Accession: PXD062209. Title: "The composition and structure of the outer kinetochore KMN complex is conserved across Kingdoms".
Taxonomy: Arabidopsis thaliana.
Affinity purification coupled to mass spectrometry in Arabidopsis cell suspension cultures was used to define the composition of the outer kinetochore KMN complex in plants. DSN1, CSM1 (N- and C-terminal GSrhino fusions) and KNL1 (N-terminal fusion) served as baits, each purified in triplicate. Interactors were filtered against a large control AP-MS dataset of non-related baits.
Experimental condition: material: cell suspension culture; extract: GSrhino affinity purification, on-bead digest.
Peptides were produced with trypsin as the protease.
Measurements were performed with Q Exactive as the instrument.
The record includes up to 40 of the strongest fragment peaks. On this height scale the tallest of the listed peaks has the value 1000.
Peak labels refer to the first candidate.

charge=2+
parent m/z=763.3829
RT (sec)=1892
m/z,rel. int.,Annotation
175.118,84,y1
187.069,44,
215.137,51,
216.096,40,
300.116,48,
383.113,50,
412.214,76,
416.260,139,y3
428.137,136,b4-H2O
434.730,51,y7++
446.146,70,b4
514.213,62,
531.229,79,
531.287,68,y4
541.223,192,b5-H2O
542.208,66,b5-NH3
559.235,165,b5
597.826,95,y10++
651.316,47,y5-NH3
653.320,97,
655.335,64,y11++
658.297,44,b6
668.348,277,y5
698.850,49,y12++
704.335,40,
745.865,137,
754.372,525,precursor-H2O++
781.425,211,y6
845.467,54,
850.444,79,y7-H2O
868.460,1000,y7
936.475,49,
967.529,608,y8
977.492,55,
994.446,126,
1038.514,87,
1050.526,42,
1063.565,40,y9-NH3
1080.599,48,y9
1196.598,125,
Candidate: ESDNLVSLHDQIR, 99%
Modified residues: none
Elemental formula: C63H104N20O24
Calculated monoisotopic mass: 1524.7532 Da
Mass error: -1.3 ppm
Explained intensity: 76%
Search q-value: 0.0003
Precursor neutral mass: 1524.751 Da